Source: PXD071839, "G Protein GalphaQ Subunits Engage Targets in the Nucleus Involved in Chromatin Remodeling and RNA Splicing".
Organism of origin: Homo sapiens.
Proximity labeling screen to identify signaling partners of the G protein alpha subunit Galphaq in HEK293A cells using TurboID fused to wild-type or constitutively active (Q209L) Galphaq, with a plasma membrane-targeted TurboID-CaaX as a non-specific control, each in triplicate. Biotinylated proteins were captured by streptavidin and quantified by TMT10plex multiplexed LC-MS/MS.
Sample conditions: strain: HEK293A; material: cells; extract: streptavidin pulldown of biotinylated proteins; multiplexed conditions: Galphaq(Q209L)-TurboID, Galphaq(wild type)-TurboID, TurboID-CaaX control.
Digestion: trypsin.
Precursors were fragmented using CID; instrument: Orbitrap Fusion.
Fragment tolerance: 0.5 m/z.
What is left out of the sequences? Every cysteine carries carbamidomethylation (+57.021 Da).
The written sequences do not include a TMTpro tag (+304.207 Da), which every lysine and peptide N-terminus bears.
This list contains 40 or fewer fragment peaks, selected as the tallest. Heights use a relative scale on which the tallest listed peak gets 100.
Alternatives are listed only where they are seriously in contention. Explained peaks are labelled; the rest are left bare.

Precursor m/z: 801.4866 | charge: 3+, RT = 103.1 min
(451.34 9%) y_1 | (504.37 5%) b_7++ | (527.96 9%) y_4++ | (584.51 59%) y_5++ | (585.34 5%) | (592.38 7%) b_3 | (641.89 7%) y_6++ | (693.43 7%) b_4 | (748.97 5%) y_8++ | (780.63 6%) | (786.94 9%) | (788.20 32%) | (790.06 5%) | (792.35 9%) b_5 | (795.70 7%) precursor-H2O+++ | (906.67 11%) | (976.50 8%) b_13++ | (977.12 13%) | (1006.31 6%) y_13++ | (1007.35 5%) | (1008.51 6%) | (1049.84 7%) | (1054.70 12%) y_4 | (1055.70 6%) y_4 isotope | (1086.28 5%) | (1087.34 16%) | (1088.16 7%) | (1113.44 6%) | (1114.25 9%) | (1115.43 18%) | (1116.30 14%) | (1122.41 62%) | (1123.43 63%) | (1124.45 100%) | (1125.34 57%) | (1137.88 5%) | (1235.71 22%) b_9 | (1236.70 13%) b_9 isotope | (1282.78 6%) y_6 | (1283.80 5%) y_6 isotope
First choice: STVTVNTIDLGNKK
Probability: 99%
Runners-up: n/a
Modifications: only the fixed ones | Formula: C87[13C]21H187N21[15N]6O32 | Precursor mass error: +0.7 ppm | Backbone bonds with an ion: 10 of 13 | Protein match: Inositol 1,4,5-trisphosphate-gated calcium channel ITPR2 (ITPR2, Q14571) | Location: 1823-1836 | Observed mass: 2401.438 Da